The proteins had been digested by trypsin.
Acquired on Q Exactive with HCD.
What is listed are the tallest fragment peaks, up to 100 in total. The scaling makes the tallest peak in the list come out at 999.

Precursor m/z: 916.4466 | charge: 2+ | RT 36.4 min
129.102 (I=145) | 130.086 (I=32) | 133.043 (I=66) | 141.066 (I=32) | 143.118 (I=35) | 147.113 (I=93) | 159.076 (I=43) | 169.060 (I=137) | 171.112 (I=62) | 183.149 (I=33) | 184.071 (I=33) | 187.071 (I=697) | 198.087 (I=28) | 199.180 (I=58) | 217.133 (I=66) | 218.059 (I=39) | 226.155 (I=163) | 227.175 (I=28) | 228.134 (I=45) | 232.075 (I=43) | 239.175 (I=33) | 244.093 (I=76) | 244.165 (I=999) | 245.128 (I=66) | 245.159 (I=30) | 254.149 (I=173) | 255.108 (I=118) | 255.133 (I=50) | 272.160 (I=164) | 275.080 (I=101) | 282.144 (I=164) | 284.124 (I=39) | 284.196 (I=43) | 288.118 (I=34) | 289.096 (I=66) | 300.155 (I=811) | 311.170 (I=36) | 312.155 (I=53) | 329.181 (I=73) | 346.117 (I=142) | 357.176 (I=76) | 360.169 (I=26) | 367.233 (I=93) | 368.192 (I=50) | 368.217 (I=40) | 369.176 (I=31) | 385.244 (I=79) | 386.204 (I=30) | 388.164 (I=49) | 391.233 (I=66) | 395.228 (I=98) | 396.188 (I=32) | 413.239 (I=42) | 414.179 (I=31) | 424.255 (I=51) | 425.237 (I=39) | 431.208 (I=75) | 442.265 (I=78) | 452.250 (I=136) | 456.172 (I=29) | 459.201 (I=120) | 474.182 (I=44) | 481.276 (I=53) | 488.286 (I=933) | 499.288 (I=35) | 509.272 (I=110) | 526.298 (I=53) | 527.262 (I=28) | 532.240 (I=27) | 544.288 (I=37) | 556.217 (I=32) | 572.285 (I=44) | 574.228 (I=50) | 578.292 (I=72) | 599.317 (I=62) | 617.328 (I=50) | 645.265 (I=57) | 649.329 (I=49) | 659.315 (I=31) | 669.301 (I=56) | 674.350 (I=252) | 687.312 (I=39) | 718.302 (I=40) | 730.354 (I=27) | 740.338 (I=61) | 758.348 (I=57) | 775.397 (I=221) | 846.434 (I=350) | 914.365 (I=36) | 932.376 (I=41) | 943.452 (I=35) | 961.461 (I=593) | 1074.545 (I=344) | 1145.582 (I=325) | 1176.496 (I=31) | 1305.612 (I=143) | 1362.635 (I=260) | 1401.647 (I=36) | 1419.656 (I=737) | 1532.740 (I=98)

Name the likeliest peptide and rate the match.
EGLLGGC[+57.0215]AIDATGEPFPK (confidence 0.99)

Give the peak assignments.
129.102 → y1-H2O
130.086 → y1-NH3
133.043 → Imm-C(cam)
143.118 → int GL-CO
147.113 → y1
159.076 → a2
169.060 → b2-H2O
171.112 → int GL
187.071 → b2
199.180 → int LL-CO
217.133 → int PF-CO
218.059 → int GC[+57.0215]
226.155 → y2-H2O
227.175 → int LL
228.134 → int LGG
232.075 → int C[+57.0215]A
244.165 → y2
245.128 → int PF
272.160 → a3
275.080 → int GGC[+57.0215]
282.144 → b3-H2O
284.124 → int GEP
284.196 → int GLL
288.118 → int DAT
289.096 → int GC[+57.0215]A
300.155 → b3
346.117 → int GGC[+57.0215]A
385.244 → a4
388.164 → int LGGC[+57.0215]
391.233 → y3
395.228 → b4-H2O
413.239 → b4
452.250 → b5-H2O
488.286 → y4
509.272 → b6-H2O
599.317 → y5-H2O
617.328 → y5
659.315 → a7
669.301 → b7-H2O
674.350 → y6
687.312 → b7
730.354 → a8
740.338 → b8-H2O
758.348 → b8
775.397 → y7
846.434 → y8
943.452 → y9-H2O
961.461 → y9
1074.545 → y10
1145.582 → y11
1305.612 → y12
1362.635 → y13
1401.647 → y14-H2O
1419.656 → y14
1532.740 → y15

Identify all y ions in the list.
y1, y2, y3, y4, y5, y6, y7, y8, y9, y10, y11, y12, y13, y14 and y15.